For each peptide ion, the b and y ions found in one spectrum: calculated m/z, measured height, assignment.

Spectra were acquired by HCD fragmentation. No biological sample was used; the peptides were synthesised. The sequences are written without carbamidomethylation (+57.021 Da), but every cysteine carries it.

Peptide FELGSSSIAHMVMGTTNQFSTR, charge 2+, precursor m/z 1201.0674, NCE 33
[1693.815, 0.11] y15
[1580.731, 0.67] y14
[1509.694, 0.83] y13
[1390.649, 0.12] b13
[1372.635, 1.00] y12
[1259.609, 0.20] b12
[1241.594, 0.89] y11
[1160.541, 0.23] b11
[1142.526, 0.97] y10
[1063.012, 0.12] y20(2+)
[1029.500, 0.27] b10
[1011.485, 0.74] y9
[977.959, 0.12] y18(2+)
[853.416, 0.26] y7
[755.350, 0.22] y13(2+)
[363.199, 0.11] y3
[277.118, 0.47] b2
[175.119, 0.26] y1

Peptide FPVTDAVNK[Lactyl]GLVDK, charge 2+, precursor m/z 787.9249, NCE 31
[1428.737, 0.02] b13
[1427.774, 0.07] y13
[1330.721, 0.32] y12
[1313.710, 0.03] b12
[1231.653, 0.90] y11
[1214.642, 0.04] b11
[1130.605, 0.41] y10
[1101.557, 0.05] b10
[1044.536, 0.05] b9
[1015.578, 0.26] y9
[944.541, 0.22] y8
[845.473, 0.36] y7
[844.420, 0.04] b8
[731.430, 0.21] y6
[730.377, 0.07] b7
[714.391, 0.42] y13(2+)
[665.864, 0.09] y12(2+)
[631.309, 0.10] b6
[616.330, 0.06] y11(2+)
[560.271, 0.17] b5
[551.282, 0.12] b10(2+)
[531.314, 0.39] y5
[522.772, 0.01] b9(2+)
[474.292, 0.10] y4
[445.245, 0.08] b4
[361.208, 0.32] y3
[344.197, 0.34] b3
[262.140, 0.34] y2
[245.128, 1.00] b2
[147.113, 0.30] y1

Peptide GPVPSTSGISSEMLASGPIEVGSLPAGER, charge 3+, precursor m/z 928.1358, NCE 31
[1683.873, 0.01] y17
[1558.742, 0.18] b17
[1501.720, 0.01] b16
[1439.749, 0.08] y15
[1414.688, 0.10] b15
[1368.712, 0.17] y14
[1343.651, 0.08] b14
[1281.680, 0.16] y13
[1230.567, 0.29] b13
[1224.658, 0.39] y12
[1216.602, 0.04] y25(2+)
[1173.086, 0.02] y24(2+)
[1127.605, 0.11] y11
[1099.527, 0.26] b12
[1014.521, 0.45] y10
[993.994, 0.02] y20(2+)
[906.962, 0.01] y18(2+)
[885.479, 0.53] y9
[796.420, 0.18] b9
[786.410, 1.00] y8
[729.389, 0.21] y7
[720.378, 0.01] y15(2+)
[683.336, 0.01] b8
[642.357, 0.22] y6
[626.314, 0.04] b7
[612.833, 0.07] y12(2+)
[539.282, 0.03] b6
[529.273, 0.70] y5
[438.235, 0.04] b5
[432.220, 0.04] y4
[361.183, 0.07] y3
[351.203, 0.03] b4
[265.140, 0.03] y5(2+)
[254.150, 0.27] b3
[181.095, 0.04] y3(2+)
[175.119, 0.20] y1
[155.081, 0.34] b2

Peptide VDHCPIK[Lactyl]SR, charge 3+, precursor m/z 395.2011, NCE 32
[672.404, 0.23] y5
[609.245, 0.02] b5
[575.351, 0.31] y4
[462.267, 0.97] y3
[352.162, 0.11] b3
[262.151, 0.15] y2
[231.637, 0.03] y3(2+)
[215.103, 0.17] b2
[176.584, 0.01] b3(2+)
[175.119, 1.00] y1

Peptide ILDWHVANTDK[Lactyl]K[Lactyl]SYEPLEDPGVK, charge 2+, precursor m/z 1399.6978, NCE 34
[1078.039, 0.12] b17(2+)
[854.462, 0.15] y8
[764.409, 0.15] b6
[717.362, 0.12] y12(2+)
[665.341, 0.18] b5
[400.255, 1.00] y4
[342.202, 0.10] b3
[246.181, 0.08] y2
[147.113, 0.08] y1

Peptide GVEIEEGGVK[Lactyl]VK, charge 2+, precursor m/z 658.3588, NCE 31
[1169.605, 0.01] b11
[1159.620, 0.10] y10
[1070.536, 0.01] b10
[1030.578, 0.28] y9
[917.494, 0.72] y8
[870.420, 0.01] b9
[788.451, 0.44] y7
[771.352, 0.01] b8
[714.330, 0.02] b7
[659.409, 0.66] y6
[657.309, 0.01] b6
[602.387, 0.12] y5
[580.314, 0.01] y10(2+)
[545.366, 0.04] y4
[528.266, 0.02] b5
[515.793, 0.01] y9(2+)
[459.251, 0.01] y8(2+)
[446.297, 0.28] y3
[399.224, 0.10] b4
[394.729, 0.01] y7(2+)
[330.208, 0.01] y6(2+)
[286.140, 0.82] b3
[246.181, 0.11] y2
[157.097, 1.00] b2
[147.113, 0.23] y1

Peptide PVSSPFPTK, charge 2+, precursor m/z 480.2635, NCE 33
[862.467, 0.30] y8
[763.398, 0.84] y7
[676.366, 0.12] y6
[615.314, 0.04] b6
[589.334, 0.41] y5
[492.282, 0.08] y4
[468.245, 0.03] b5
[371.193, 0.04] b4
[345.213, 1.00] y3
[295.171, 0.01] y5(2+)
[284.160, 0.09] b3
[248.160, 0.12] y2
[197.128, 0.33] b2
[147.113, 0.20] y1

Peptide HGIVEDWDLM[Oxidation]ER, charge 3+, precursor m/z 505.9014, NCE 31
[1065.500, 0.01] b9
[980.414, 0.04] y7
[952.416, 0.28] b8
[865.387, 0.13] y6
[837.389, 0.09] b7
[679.308, 0.93] y5
[671.293, 0.01] b11(2+)
[661.308, 0.05] y10(2+)
[651.310, 1.00] b6
[606.771, 0.01] b10(2+)
[564.281, 0.60] y4
[536.283, 0.34] b5
[476.712, 0.01] b8(2+)
[451.197, 0.54] y3
[433.197, 0.04] y6(2+)
[419.198, 0.02] b7(2+)
[407.240, 0.60] b4
[340.158, 0.01] y5(2+)
[326.158, 0.02] b6(2+)
[308.172, 0.62] b3
[304.162, 0.28] y2
[282.644, 0.14] y4(2+)
[268.645, 0.02] b5(2+)
[204.124, 0.03] b4(2+)
[195.088, 0.47] b2
[175.119, 0.50] y1

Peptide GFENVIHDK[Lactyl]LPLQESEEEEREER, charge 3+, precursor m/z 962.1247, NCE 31
[1659.746, 0.01] y13
[1435.758, 0.02] b12
[1355.628, 0.03] b22(2+)
[1340.638, 0.12] y21(2+)
[1322.674, 0.01] b11
[1276.117, 0.10] y20(2+)
[1225.621, 0.15] b10
[1219.096, 0.07] y19(2+)
[1169.562, 0.70] y18(2+)
[1113.019, 1.00] y17(2+)
[1112.537, 0.04] b9
[1084.013, 0.02] b18(2+)
[1044.490, 0.34] y16(2+)
[986.977, 0.47] y15(2+)
[976.433, 0.01] y7
[912.421, 0.04] b8
[890.449, 0.09] b15(2+)
[886.919, 0.20] y14(2+)
[830.376, 0.31] y13(2+)
[797.394, 0.06] b7
[781.850, 0.01] y12(2+)
[725.308, 0.05] y11(2+)
[718.348, 0.04] y5
[660.335, 0.06] b6
[596.757, 0.03] y9(2+)
[589.305, 0.03] y4
[547.251, 0.23] b5
[488.720, 0.09] y7(2+)
[448.183, 0.19] b4
[433.204, 0.01] y3
[424.199, 0.09] y6(2+)
[359.678, 0.05] y5(2+)
[334.140, 0.13] b3
[304.162, 0.12] y2
[295.156, 0.12] y4(2+)
[205.097, 0.17] b2
[175.119, 0.33] y1

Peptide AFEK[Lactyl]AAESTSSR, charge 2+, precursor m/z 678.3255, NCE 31
[1137.538, 0.22] y10
[1008.496, 0.27] y9
[819.388, 0.01] b7
[808.380, 1.00] y8
[737.342, 0.53] y7
[690.346, 0.02] b6
[666.305, 0.26] y6
[619.309, 0.05] b5
[569.273, 0.01] y10(2+)
[548.271, 0.13] b4
[537.263, 0.25] y5
[504.751, 0.03] y9(2+)
[450.231, 0.05] y4
[349.183, 0.04] y3
[348.155, 0.07] b3
[262.151, 0.02] y2
[219.113, 0.34] b2
[175.119, 0.08] y1

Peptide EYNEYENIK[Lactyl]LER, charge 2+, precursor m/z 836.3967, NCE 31
[1379.680, 0.20] y10
[1368.632, 0.11] b10
[1265.637, 0.23] y9
[1136.595, 0.40] y8
[973.531, 0.47] y7
[844.489, 0.20] y6
[730.446, 0.03] y5
[690.344, 0.05] y10(2+)
[633.322, 0.03] y9(2+)
[617.362, 0.45] y4
[536.199, 0.14] b4
[417.246, 0.11] y3
[407.156, 0.30] b3
[304.162, 0.09] y2
[293.113, 0.17] b2
[175.119, 1.00] y1

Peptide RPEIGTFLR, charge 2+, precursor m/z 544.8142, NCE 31
[932.520, 0.50] y8
[914.509, 0.22] b8
[835.467, 0.12] y7
[801.425, 0.28] b7
[706.425, 0.21] y6
[654.357, 0.14] b6
[593.341, 0.05] y5
[553.309, 0.04] b5
[496.288, 0.02] b4
[466.764, 0.13] y8(2+)
[457.758, 0.01] b8(2+)
[435.271, 0.04] y3
[418.237, 0.05] y7(2+)
[383.204, 0.13] b3
[327.682, 0.02] b6(2+)
[288.203, 0.05] y2
[254.161, 0.15] b2
[175.119, 1.00] y1

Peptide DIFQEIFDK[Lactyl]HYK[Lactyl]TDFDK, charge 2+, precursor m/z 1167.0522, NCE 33
[1700.817, 0.27] y12
[1587.733, 0.49] y11
[1440.664, 0.23] y10
[1325.637, 0.48] y9
[1125.521, 0.53] y8
[1052.997, 0.21] y15(2+)
[988.462, 0.65] y7
[825.399, 0.47] y6
[720.836, 0.11] y10(2+)
[633.288, 0.69] b5
[625.283, 0.48] y5
[524.235, 0.29] y4
[504.245, 0.18] b4
[409.208, 0.52] y3
[376.187, 0.42] b3
[262.140, 0.40] y2
[229.118, 1.00] b2
[147.113, 0.31] y1